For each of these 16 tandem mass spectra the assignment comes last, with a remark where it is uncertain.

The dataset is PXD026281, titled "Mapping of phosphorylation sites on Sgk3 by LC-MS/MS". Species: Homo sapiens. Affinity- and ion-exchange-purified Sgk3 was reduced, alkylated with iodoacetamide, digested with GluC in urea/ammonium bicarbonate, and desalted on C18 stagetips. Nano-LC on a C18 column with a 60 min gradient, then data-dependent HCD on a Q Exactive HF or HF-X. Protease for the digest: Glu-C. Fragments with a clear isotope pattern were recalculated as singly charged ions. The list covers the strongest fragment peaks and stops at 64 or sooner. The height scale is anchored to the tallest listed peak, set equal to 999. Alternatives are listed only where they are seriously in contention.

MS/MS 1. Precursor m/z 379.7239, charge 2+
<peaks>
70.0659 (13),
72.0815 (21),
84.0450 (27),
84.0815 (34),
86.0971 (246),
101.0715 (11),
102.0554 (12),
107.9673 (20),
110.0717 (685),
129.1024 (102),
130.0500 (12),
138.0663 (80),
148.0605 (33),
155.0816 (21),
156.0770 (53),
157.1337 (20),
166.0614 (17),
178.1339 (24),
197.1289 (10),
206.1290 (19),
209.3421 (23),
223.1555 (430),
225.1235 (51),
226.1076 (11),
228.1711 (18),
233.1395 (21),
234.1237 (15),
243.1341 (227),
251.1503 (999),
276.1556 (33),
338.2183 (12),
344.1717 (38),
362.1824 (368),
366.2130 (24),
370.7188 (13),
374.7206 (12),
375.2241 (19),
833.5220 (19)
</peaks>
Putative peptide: unknown

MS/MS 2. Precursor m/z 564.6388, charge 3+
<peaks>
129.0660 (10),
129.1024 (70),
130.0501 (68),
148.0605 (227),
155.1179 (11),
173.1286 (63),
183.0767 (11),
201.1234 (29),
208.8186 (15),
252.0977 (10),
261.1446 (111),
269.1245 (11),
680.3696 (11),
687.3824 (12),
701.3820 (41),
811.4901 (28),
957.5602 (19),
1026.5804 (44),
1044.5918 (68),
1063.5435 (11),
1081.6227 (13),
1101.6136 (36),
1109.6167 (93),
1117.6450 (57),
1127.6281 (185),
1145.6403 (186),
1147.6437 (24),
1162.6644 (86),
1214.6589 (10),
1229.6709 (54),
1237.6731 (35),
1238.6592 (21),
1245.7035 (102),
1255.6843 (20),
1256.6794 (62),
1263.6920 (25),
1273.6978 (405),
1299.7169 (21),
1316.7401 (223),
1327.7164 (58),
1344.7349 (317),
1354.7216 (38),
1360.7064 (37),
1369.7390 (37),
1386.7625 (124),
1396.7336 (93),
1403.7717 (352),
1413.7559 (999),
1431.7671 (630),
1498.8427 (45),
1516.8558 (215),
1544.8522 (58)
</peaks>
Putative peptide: RAK(cam)RTLSSSTQASIE (35%); alternatively RAK(cam)RTLSSSTQASLE (35%); alternatively another sequence or form (30%)
What each peak is (first sequence):
- 148.06: y1 +E
- 261.14: y2 +I
- 957.56: b8
- 1044.59: b9 +S
- 1145.64: b10 +T
- 1273.70: b11 +Q
- 1344.73: b12 +A
- 1431.77: b13 +S
- 1544.85: b14 +I
- 130.05: y1-18
- 1026.58: b9-18
- 1127.63: b10-18
- 1255.68: b11-18
- 1256.68: b11-17
- 1327.72: b12-17
- 1413.76: b13-18
- 1117.65: a10
- 1245.70: a11
- 1316.74: a12
- 1403.77: a13
- 1516.86: a14
- 173.13: internal LS-28
- 201.12: internal LS

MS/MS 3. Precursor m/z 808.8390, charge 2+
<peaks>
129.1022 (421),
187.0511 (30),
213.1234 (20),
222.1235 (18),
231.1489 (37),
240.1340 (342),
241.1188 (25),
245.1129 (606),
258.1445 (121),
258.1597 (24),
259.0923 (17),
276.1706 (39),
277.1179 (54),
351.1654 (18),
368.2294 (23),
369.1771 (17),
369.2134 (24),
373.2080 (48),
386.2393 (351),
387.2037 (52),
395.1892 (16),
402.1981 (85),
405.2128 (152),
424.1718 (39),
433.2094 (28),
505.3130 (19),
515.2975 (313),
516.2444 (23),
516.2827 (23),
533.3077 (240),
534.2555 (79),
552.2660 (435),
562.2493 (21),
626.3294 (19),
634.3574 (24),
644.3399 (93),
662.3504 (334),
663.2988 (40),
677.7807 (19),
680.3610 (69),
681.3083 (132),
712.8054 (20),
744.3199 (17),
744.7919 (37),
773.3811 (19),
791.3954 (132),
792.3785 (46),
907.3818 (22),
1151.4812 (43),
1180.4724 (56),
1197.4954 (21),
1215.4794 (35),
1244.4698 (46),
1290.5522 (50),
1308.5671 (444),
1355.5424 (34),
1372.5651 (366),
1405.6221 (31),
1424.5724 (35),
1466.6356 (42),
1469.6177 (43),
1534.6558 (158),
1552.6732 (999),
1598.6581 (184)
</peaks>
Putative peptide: KGTDSQAM(ox)EEEKPE + a sodium ion in place of a proton (+21.982 Da) (site open) (40%); alternatively another sequence or form (60%)
What each peak is:
- 245.11: y2 +PE
- 373.21: y3 +K
- 1215.48: y10
- 744.79: y13^2 +GTD
- 402.20: b4
- 1244.47: b11
- 1372.57: b12 +K
- 1469.62: b13 +P
- 1151.48: y10-64
- 1424.57: y13-64
- 1180.47: b11-64
- 1308.57: b12-64
- 1355.54: b12-17
- 677.78: b12-18^2
- 1405.62: b13-64

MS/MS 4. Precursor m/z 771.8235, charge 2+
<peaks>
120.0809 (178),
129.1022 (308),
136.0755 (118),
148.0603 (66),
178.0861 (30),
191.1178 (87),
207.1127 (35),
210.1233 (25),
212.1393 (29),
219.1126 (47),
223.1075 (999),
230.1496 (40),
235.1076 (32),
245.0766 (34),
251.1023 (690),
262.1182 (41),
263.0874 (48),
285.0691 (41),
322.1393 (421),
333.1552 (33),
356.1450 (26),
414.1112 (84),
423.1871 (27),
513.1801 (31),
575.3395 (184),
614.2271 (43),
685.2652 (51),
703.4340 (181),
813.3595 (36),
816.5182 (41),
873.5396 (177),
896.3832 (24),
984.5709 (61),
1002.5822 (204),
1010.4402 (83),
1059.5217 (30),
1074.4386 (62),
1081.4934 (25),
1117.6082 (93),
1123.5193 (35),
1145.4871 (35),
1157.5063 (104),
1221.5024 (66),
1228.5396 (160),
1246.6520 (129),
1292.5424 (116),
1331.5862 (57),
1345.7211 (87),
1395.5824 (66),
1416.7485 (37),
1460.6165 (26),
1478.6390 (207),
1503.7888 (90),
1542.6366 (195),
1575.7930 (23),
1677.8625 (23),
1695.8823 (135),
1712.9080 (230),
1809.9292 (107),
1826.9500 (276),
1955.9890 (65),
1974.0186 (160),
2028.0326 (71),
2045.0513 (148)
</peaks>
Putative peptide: SYAFNM(ox)KATVEDE, carrying a sodium ion in place of a proton (+21.982 Da) at an undetermined site (90%)
What each peak is:
- 148.06: y1 +E
- 263.09: y2 +D
- 414.11: y3 +E(na)
- 513.18: y4 +V
- 614.23: y5 +T
- 685.27: y6 +A
- 813.36: y7 +K
- 1074.44: y9 +NM(ox)
- 1221.50: y10 +F
- 1292.54: y11 +A
- 251.10: b2 +SY
- 322.14: b3 +A
- 1395.58: b12
- 245.08: y2-18
- 1010.44: y9-64
- 1157.51: y10-64
- 1228.54: y11-64
- 1331.59: b12-64
- 223.11: a2
- 1542.64: p
- 191.12: internal AF-28
- 207.11: internal YA-28
- 219.11: internal AF
- 235.11: internal YA
- 262.12: internal FN
- 333.16: internal AFN
- 423.19: internal ATVE(na)
- 120.08: Imm-F
- 136.08: Imm-Y

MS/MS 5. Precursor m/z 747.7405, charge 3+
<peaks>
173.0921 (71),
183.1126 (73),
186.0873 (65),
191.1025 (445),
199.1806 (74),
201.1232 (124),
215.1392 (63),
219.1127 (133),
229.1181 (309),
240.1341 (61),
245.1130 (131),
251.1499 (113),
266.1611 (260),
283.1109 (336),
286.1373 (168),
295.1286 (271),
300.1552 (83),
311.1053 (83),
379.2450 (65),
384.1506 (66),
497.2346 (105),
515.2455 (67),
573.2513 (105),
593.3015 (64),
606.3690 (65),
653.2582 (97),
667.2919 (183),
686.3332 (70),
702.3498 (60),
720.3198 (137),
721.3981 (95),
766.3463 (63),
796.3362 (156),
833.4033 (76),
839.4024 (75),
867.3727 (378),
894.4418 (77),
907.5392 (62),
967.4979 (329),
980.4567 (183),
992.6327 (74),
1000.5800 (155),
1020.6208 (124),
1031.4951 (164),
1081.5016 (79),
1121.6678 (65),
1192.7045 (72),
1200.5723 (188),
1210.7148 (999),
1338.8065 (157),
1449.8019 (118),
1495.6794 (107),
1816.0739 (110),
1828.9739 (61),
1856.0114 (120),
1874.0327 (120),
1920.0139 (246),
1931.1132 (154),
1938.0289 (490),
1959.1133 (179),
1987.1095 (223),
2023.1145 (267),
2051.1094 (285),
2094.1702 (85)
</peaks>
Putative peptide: M(ox)YDNILHKPLSLRPGVSLTA (99%)
Modifications: oxidation on M1
Precursor error: +0.4 ppm
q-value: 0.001
What each peak is:
- 191.10: y2 +TA
- 1000.58: y10
- 1210.71: y12 +PL
- 1338.81: y13 +K
- 1816.07: y17
- 1931.11: y18 +D
- 2094.17: y19 +Y
- 311.11: b2 +M(ox)Y
- 653.26: b5 +DNI
- 766.35: b6 +L
- 1031.50: b8 +HK
- 1938.03: b17
- 2051.11: b18 +L
- 173.09: y2-18
- 1192.70: y12-18
- 702.35: b6-64
- 839.40: b7-64
- 967.50: b8-64
- 1874.03: b17-64
- 1920.01: b17-18
- 1987.11: b18-64
- 283.11: a2
- 2023.11: a18
- 379.25: internal LHK

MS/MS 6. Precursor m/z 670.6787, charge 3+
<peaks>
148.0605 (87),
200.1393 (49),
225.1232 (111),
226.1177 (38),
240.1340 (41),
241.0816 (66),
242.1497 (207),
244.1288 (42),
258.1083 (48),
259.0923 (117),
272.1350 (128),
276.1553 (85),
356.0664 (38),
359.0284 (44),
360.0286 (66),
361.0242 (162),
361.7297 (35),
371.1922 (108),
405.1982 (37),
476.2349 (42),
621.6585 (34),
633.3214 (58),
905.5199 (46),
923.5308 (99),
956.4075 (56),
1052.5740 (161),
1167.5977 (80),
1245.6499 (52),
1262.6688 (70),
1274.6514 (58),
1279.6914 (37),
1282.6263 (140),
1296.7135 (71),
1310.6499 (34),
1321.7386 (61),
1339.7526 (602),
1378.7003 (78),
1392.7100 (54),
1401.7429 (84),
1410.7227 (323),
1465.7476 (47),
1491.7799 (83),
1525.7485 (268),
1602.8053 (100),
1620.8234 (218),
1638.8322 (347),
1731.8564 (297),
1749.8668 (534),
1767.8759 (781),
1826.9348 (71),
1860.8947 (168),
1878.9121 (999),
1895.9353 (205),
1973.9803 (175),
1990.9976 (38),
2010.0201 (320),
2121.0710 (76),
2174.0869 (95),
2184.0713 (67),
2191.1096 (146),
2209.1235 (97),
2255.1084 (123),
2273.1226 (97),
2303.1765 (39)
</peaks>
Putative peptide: IQELDKDDESLRKYKE selected as M+1 (99%)
Modifications: none
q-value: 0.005
What each peak is:
- 148.06: y1 +E
- 276.16: y2 +K
- 923.53: y7
- 1052.57: y8 +E
- 1167.60: y9 +D
- 1282.63: y10 +D
- 1410.72: y11 +K
- 1525.75: y12 +D
- 1638.83: y13 +L
- 1767.88: y14 +E
- 1895.94: y15 +Q
- 242.15: b2 +IQ
- 371.19: b3 +E
- 905.52: y7-18
- 1392.71: y11-18
- 1620.82: y13-18
- 1749.87: y14-18
- 1878.91: y15-17
- 225.12: b2-17
- 244.13: internal DK
- 258.11: internal QE

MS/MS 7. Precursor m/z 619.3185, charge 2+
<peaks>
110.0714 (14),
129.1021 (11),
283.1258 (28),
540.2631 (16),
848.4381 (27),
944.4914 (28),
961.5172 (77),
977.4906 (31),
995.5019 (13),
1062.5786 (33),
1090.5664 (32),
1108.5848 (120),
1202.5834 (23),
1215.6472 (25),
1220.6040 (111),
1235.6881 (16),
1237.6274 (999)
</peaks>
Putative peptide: FEHKRKELE plus a sodium ion in place of a proton (+21.982 Da), site not determined (40%); alternatively another sequence or form (60%)
What each peak is:
- 540.26: y4
- 961.52: y7 +HKR
- 977.49: b7
- 1090.57: b8 +L
- 944.49: y7-17
- 1062.58: a8
- 1237.63: p
- 110.07: Imm-H

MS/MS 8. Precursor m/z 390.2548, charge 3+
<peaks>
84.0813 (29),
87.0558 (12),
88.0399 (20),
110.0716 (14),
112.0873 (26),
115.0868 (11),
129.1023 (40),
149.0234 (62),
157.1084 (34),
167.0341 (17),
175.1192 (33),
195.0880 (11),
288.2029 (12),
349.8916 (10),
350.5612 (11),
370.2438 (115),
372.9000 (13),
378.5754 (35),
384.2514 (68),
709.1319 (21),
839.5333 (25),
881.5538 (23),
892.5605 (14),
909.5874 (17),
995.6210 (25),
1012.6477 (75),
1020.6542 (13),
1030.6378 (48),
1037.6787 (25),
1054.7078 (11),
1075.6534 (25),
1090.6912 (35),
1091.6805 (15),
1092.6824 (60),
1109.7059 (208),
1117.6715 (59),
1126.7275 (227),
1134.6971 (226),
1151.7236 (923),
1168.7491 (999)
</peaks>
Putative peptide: NKRAVRRLR (70%); alternatively another sequence or form (30%)
What each peak is:
- 175.12: y1 +R
- 288.20: y2 +L
- 1054.71: y8
- 881.55: b7
- 157.11: y1-18
- 909.59: y7-17
- 1037.68: y8-17
- 87.06: a1
- 384.25: p-18^3
- 1168.75: p
- 84.08: Imm-K-17
- 112.09: Imm-R-17

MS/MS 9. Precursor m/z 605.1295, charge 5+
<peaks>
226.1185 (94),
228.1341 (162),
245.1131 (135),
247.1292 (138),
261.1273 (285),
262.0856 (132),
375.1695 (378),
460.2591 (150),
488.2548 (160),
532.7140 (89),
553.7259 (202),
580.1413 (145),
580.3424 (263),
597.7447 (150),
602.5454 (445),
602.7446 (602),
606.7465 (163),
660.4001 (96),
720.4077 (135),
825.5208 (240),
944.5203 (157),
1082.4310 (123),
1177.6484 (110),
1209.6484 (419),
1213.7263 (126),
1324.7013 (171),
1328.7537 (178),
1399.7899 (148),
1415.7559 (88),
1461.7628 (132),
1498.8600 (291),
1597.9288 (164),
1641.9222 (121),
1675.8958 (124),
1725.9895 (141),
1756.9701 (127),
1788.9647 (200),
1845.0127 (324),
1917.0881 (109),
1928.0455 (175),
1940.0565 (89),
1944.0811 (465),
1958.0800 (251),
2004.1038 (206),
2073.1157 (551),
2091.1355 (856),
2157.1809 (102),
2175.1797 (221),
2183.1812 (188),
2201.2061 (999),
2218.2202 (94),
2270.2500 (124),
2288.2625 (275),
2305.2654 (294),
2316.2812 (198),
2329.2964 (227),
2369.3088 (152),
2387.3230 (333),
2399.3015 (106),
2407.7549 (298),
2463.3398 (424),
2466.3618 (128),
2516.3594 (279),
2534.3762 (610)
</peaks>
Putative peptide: LM(ox)NIAGTTLSSKLLTHHKDHFTKLAVE (99%)
Modifications: oxidation on M2
Precursor error: -0.2 ppm
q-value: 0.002
What each peak is:
- 247.13: y2 +VE
- 660.40: y6
- 944.52: y8 +HF
- 1324.70: y11 +HKD
- 1461.76: y12 +H
- 1675.90: y14 +LT
- 1788.96: y15 +L
- 1917.09: y16 +K
- 2004.10: y17 +S
- 2091.14: y18 +S
- 2305.27: y20 +TL
- 2463.34: y22 +GT
- 2534.38: y23 +A
- 261.13: b2 +LM(ox)
- 375.17: b3 +N
- 488.25: b4 +I
- 2073.12: y18-18
- 2288.26: y20-17
- 2516.36: y23-18
- 2399.30: b22-64
- 460.26: a4

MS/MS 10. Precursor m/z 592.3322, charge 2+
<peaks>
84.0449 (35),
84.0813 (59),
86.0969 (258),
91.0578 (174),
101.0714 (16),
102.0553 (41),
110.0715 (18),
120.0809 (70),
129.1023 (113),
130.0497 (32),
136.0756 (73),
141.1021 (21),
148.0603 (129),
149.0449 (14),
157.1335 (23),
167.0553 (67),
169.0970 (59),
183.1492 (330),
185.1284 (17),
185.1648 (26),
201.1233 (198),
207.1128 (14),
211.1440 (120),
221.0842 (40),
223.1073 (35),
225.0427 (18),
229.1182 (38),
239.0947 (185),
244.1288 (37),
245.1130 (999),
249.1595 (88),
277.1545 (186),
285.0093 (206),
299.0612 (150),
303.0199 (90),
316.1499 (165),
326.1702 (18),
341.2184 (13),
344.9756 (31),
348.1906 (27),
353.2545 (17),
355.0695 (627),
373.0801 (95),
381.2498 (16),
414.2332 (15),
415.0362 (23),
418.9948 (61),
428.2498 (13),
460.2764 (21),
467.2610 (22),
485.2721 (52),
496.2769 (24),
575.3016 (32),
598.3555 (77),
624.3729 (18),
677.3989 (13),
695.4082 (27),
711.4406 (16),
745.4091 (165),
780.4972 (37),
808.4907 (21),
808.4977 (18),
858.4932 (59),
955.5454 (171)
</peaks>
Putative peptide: DIPIGIDKALE (98%)
Modifications: none
Precursor error: +0.2 ppm
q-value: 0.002
What each peak is:
- 148.06: y1 +E
- 460.28: y4 +KAL
- 575.30: y5 +D
- 745.41: y7 +GI
- 858.49: y8 +I
- 955.55: y9 +P
- 229.12: b2 +DI
- 326.17: b3 +P
- 496.28: b5 +IG
- 130.05: y1-18
- 201.12: a2
- 84.04: Imm-E-18
- 84.08: Imm-K-17
- 86.10: Imm-L/I
- 102.06: Imm-E

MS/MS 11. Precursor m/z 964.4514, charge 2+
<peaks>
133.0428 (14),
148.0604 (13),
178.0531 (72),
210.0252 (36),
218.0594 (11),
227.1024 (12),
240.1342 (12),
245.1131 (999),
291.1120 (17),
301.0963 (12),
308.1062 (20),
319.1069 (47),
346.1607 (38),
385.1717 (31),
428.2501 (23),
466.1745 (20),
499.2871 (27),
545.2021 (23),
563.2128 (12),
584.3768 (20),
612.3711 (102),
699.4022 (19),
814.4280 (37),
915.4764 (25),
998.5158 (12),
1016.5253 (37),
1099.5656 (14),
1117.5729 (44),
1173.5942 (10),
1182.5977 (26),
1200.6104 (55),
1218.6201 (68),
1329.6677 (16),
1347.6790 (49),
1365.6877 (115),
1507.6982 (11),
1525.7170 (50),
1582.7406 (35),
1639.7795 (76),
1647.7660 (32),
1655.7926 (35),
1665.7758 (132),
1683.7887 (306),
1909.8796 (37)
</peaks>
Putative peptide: KEGIAISDTTTTFC(cam)GTPE (99%)
Modifications: carbamidomethylation on C14
Precursor error: +0.1 ppm
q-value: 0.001
What each peak is:
- 148.06: y1 +E
- 245.11: y2 +P
- 346.16: y3 +T
- 563.21: y5 +C(cam)G
- 428.25: b4
- 499.29: b5 +A
- 612.37: b6 +I
- 699.40: b7 +S
- 814.43: b8 +D
- 915.48: b9 +T
- 1016.53: b10 +T
- 1117.57: b11 +T
- 1218.62: b12 +T
- 1365.69: b13 +F
- 1525.72: b14 +C(cam)
- 1582.74: b15 +G
- 1683.79: b16 +T
- 227.10: y2-18
- 385.17: y4-18
- 545.20: y5-18
- 240.13: b2-18
- 998.52: b10-18
- 1099.57: b11-18
- 1200.61: b12-18
- 1347.68: b13-18
- 1507.70: b14-18
- 1665.78: b16-18
- 584.38: a6
- 1655.79: a16
- 218.06: internal C(cam)G
- 301.10: internal C(cam)GT-18
- 308.11: internal FC(cam)
- 319.11: internal C(cam)GT
- 466.17: internal TFC(cam)G
- 133.04: Imm-C(cam)

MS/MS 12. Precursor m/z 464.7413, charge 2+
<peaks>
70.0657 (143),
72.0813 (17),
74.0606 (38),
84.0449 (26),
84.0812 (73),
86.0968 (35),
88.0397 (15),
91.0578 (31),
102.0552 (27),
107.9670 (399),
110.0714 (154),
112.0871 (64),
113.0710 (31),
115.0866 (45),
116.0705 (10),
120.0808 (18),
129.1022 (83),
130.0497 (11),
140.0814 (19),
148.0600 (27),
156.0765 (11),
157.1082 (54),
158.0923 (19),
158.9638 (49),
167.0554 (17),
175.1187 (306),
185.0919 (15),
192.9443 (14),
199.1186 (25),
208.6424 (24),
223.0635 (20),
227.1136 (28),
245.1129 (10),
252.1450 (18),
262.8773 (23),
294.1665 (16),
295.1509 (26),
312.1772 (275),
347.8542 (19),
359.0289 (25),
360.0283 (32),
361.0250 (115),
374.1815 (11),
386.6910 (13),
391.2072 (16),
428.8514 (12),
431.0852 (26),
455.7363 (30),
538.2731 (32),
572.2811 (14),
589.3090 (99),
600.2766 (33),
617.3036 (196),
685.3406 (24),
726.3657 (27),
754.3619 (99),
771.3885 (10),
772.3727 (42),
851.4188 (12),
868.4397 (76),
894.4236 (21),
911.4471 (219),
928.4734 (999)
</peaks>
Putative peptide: RSFPEHR (99%)
Modifications: none
Precursor error: +0.6 ppm
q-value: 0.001
What each peak is:
- 175.12: y1 +R
- 312.18: y2 +H
- 538.27: y4 +PE
- 685.34: y5 +F
- 772.37: y6 +S
- 386.69: y6^2
- 391.21: b3 +RSF
- 617.30: b5 +PE
- 754.36: b6 +H
- 157.11: y1-18
- 158.09: y1-17
- 294.17: y2-18
- 295.15: y2-17
- 227.11: b2-17
- 374.18: b3-17
- 600.28: b5-17
- 589.31: a5
- 726.37: a6
- 455.74: p-18^2
- 928.47: p
- 70.07: Imm-P
- 84.04: Imm-E-18
- 102.06: Imm-E
- 110.07: Imm-H
- 112.09: Imm-R-17
- 120.08: Imm-F

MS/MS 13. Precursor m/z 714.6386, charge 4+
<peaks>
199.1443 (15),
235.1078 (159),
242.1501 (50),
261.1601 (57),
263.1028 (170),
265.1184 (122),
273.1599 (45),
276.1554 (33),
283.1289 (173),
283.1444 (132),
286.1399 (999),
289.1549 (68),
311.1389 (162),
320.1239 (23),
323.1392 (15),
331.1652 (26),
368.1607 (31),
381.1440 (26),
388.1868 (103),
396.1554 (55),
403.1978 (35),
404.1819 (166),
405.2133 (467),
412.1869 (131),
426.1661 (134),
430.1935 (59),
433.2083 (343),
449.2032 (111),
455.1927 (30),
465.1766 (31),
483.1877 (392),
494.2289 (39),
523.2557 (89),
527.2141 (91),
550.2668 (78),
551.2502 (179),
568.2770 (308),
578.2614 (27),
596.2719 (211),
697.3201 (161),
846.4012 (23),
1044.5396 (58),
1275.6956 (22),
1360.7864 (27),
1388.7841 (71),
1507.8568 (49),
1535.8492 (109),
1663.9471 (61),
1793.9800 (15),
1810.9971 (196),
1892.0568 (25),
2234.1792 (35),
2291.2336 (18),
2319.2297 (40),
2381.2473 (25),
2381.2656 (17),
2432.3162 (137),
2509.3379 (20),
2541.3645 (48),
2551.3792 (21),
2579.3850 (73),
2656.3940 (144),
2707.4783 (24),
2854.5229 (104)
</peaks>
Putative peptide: VVDC(cam)TLKLDPITGRSRGFGFVLFKE selected as M+1 (90%)
Modifications: carbamidomethylation on C4
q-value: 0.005
What each peak is:
- 276.16: y2 +KE
- 1811.00: y16
- 2541.36: y22
- 2656.39: y23 +D
- 199.14: b2 +VV
- 1044.54: b9
- 2319.23: b21
- 2432.32: b22 +L
- 2579.39: b23 +F
- 2707.48: b24 +K
- 405.21: y3-18
- 1793.98: b16-18
- 2291.23: a21
- 2551.38: a23
- 2854.52: p

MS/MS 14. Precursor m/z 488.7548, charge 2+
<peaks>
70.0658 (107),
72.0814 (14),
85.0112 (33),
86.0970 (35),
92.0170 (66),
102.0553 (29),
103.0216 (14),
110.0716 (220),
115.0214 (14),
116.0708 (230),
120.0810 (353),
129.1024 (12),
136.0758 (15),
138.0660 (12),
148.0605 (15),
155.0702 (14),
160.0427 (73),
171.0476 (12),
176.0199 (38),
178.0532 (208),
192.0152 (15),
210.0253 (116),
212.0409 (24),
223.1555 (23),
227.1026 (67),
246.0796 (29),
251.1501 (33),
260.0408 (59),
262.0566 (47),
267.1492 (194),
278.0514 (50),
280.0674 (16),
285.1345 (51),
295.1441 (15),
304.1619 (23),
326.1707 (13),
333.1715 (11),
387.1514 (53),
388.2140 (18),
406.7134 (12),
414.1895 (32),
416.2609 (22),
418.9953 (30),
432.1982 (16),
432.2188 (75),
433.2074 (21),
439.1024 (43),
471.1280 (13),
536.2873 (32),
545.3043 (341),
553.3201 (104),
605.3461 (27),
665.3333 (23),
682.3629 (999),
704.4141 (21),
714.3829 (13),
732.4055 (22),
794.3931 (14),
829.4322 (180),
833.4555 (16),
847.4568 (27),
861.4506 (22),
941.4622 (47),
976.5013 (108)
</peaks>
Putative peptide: FFHLQRE (99%)
Modifications: none
Precursor error: +2.5 ppm
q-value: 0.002
What each peak is:
- 148.06: y1 +E
- 304.16: y2 +R
- 432.22: y3 +Q
- 545.30: y4 +L
- 682.36: y5 +H
- 295.14: b2 +FF
- 432.20: b3 +H
- 665.33: y5-17
- 333.17: y5-17^2
- 414.19: b3-18
- 406.71: b6-17^2
- 267.15: a2
- 976.50: p
- 223.16: internal HL-28
- 251.15: internal HL
- 285.13: internal FH
- 86.10: Imm-L/I
- 102.06: Imm-E
- 110.07: Imm-H
- 120.08: Imm-F

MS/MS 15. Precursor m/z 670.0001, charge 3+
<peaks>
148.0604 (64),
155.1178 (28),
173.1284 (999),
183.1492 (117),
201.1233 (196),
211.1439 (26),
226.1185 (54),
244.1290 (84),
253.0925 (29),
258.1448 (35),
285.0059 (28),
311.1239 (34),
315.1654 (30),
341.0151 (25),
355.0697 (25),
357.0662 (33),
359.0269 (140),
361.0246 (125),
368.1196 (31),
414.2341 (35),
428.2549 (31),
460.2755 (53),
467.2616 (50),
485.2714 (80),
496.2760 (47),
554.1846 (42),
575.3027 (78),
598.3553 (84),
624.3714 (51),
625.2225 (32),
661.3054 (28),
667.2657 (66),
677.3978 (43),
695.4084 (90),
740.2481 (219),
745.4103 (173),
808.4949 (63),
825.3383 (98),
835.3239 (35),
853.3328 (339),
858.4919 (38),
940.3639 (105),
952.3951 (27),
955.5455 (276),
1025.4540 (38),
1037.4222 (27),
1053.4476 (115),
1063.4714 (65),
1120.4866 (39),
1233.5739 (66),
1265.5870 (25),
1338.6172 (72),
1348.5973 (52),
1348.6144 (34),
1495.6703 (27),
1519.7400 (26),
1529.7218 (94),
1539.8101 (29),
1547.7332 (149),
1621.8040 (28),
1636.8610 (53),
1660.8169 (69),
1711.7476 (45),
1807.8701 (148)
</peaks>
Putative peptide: TVGEGEDHDIPIGIDKALE (99%)
Modifications: none
Precursor error: -0.6 ppm
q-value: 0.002
What each peak is:
- 148.06: y1 +E
- 460.28: y4 +KAL
- 575.30: y5 +D
- 745.41: y7 +GI
- 858.49: y8 +I
- 955.55: y9 +P
- 1621.80: y15
- 1807.87: y17 +GE
- 201.12: b2 +TV
- 258.14: b3 +G
- 825.34: b8
- 940.36: b9 +D
- 1053.45: b10 +I
- 173.13: a2
- 1025.45: a10
- 183.15: internal IP-28
- 211.14: internal IP
- 244.13: internal DK
- 253.09: internal DH
- 315.17: internal DKA
- 368.12: internal DHD
- 414.23: internal GIDK
- 496.28: internal PIGID
- 624.37: internal PIGIDK

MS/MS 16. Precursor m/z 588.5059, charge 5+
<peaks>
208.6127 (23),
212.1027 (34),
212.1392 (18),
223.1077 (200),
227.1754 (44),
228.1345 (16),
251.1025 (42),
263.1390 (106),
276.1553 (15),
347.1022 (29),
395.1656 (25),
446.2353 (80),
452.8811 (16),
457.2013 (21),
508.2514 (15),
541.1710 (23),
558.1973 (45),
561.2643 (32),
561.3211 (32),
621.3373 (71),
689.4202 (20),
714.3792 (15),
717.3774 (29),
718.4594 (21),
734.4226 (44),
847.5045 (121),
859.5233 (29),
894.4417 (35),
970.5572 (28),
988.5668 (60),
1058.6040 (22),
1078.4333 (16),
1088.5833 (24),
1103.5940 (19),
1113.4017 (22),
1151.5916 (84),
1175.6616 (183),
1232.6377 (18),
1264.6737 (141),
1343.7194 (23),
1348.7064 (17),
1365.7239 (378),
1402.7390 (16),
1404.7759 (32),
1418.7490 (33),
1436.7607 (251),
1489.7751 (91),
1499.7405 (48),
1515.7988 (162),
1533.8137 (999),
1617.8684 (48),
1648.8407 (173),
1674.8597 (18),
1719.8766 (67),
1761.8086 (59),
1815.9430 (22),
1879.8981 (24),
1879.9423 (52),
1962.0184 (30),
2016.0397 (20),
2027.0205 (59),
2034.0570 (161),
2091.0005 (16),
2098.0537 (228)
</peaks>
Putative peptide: LLLLHGAEPNC(cam)ADPATLTRPVHDAARE selected as M+1 (99%)
Modifications: carbamidomethylation on C11
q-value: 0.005
What each peak is:
- 446.24: y4
- 561.26: y5 +D
- 894.44: y8 +PVH
- 1151.59: y10 +TR
- 1264.67: y11 +L
- 1365.72: y12 +T
- 1436.76: y13 +A
- 1533.81: y14 +P
- 1648.84: y15 +D
- 1719.88: y16 +A
- 1879.90: y17 +C(cam)
- 2091.00: y19 +PN
- 227.18: b2 +LL
- 718.46: b7
- 847.50: b8 +E
- 1058.60: b10 +PN
- 714.38: b20^3
- 1348.71: y12-17
- 1418.75: y13-18
- 1515.80: y14-18
- 2027.02: b19-17
- 212.10: internal PN
- 347.10: internal C(cam)AD
- 395.17: internal HGAE
- 558.20: internal PNC(cam)AD